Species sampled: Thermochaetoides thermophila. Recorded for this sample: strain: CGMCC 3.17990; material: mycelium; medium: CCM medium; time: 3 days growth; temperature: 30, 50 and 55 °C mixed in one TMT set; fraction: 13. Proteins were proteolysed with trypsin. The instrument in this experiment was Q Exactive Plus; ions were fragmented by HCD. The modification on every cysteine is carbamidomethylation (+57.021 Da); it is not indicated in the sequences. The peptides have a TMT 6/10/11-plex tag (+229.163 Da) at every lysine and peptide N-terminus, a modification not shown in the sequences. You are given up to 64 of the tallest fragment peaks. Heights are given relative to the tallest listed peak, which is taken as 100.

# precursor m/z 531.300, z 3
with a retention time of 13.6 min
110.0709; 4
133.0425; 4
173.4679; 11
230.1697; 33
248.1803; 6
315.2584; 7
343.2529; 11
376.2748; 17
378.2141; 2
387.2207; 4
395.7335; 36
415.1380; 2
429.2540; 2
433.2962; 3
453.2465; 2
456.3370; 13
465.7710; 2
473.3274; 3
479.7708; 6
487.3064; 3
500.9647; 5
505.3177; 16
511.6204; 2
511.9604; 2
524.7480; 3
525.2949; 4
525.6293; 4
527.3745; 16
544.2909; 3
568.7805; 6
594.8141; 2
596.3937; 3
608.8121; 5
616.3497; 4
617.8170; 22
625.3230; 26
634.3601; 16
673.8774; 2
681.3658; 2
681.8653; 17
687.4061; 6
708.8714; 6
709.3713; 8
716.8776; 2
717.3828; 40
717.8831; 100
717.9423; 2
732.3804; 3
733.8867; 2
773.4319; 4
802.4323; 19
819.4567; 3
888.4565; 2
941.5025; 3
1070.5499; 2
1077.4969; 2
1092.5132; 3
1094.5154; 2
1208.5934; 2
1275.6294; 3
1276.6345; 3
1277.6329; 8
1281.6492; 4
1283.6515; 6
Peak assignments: y4^2+ at 395.73, tag ion at 230.17, y8^2+ at 625.32, b5 at 802.43, y1 at 376.27, b3 at 527.37, y3 at 634.36, y2 at 505.32, b2 at 456.34, b1 at 343.25, a1 at 315.26, b6^2+ at 479.77, b4 at 687.41, y7^2+ at 568.78, b8^2+ at 608.81, y3-18 at 616.35, precursor-17^3+ at 525.63, C(cam) immonium at 133.04, y4-17^2+ at 387.22, y4-17 at 773.43, precursor-18^3+ at 525.29, b6-17 at 941.50, y2-18 at 487.31, b7^2+ at 544.29, y6-17^2+ at 524.75, y5-17 at 888.46, b7-17 at 1070.55, y5^2+ at 453.25
Assignment: ILACDREEK 99%
Modifications: only the fixed ones
Cleavages seen: 8 of 8
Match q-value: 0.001
Measured neutral mass: 1590.878 Da
Residues whose order the peaks leave open: none